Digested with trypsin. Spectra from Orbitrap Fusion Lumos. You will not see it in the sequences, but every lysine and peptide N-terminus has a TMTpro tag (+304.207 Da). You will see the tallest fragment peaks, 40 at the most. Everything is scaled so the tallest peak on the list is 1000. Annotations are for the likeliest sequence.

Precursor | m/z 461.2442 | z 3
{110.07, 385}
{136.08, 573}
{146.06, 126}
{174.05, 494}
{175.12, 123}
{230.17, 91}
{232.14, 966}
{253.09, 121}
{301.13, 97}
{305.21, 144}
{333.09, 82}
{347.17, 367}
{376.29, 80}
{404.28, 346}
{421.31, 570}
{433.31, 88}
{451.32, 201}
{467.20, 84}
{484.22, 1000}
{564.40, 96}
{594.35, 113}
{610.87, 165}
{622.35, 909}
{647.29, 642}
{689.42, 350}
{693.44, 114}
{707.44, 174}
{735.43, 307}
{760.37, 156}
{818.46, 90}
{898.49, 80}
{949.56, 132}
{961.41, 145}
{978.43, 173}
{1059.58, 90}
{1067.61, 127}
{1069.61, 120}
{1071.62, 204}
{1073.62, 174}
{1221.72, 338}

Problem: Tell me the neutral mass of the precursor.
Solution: (m/z − 1.00728) × 3 = 1380.711 Da.

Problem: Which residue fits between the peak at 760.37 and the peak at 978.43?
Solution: The peaks are 218.06 apart, matching tryptophan (W) with dioxidation with residue mass 218.07.

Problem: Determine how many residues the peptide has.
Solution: Its length is 8 residues.

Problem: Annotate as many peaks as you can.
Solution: {"175.12": "y1", "232.14": "y2", "347.17": "y3", "484.22": "y4", "647.29": "y5", "760.37": "y6", "978.43": "y7", "404.28": "b1", "622.35": "b2", "735.43": "b3", "898.49": "b4", "467.20": "y4-NH3", "961.41": "y7-NH3", "376.29": "a1", "594.35": "a2", "707.44": "a3", "253.09": "internal HD", "301.13": "internal YH", "110.07": "imm. H", "136.08": "imm. Y", "305.21": "intact tag"}

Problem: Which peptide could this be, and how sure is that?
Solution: VW(diox)LYHDGR 0.90

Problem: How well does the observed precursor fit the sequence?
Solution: Error in ppm: -0.2 (calculated m/z 461.2443).

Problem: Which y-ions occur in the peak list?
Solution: y1, y2, y3, y4, y5, y6 and y7.

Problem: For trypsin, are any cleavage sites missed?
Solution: None were missed.

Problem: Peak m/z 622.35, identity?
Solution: Peak m/z 622.35 -> b2: the first 2 residues (VW), charge 1+.